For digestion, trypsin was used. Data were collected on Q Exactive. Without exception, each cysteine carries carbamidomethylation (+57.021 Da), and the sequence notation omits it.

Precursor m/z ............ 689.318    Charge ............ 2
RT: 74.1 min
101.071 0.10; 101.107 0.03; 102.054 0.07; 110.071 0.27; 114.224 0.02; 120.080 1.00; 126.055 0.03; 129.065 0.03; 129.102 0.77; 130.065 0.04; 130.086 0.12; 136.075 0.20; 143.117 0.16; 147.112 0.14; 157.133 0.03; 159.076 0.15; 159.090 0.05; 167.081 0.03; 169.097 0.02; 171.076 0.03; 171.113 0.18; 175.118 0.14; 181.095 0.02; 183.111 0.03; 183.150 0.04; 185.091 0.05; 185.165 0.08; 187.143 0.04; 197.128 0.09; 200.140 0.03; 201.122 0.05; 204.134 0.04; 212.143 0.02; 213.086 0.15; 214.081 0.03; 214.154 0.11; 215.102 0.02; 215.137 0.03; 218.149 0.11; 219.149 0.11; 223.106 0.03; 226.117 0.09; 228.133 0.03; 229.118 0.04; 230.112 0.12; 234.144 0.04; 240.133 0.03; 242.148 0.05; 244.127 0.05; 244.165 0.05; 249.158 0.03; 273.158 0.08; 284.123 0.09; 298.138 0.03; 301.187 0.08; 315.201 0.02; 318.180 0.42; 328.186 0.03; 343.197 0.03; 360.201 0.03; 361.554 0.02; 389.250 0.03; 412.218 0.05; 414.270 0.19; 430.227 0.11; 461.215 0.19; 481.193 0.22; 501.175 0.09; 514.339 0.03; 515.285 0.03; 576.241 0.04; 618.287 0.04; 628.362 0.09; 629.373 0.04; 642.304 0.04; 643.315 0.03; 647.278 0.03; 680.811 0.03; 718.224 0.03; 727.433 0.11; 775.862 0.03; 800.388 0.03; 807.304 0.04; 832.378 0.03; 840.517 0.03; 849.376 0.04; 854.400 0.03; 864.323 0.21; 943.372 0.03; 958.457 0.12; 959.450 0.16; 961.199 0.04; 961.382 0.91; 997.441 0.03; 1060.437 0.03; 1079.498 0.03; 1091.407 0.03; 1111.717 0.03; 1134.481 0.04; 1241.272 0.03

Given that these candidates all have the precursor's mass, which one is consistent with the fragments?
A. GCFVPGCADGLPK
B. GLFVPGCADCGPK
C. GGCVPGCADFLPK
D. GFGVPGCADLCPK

The answer is GLFVPGCADCGPK, option B. Matched b and y ions by option: 4 for A, 14 for B, 3 for C and 3 for D.

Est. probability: 99%
Fragment matches: 101.107: imm K, 120.080: imm F, 129.102: y1-H2O, 130.086: y1-NH3, 143.117: a2, 147.112: y1, 171.113: b2, 197.128: int VP, 244.165: y2, 301.187: y3, 318.180: b3, 461.215: y4, 481.193: y9++, 501.175: int PGCAD, 576.241: y5, 647.278: y6, 680.811: prec-NH3++, 807.304: y7, 864.323: y8, 943.372: y9-H2O, 961.382: y9, 1060.437: y10, 1134.481: b11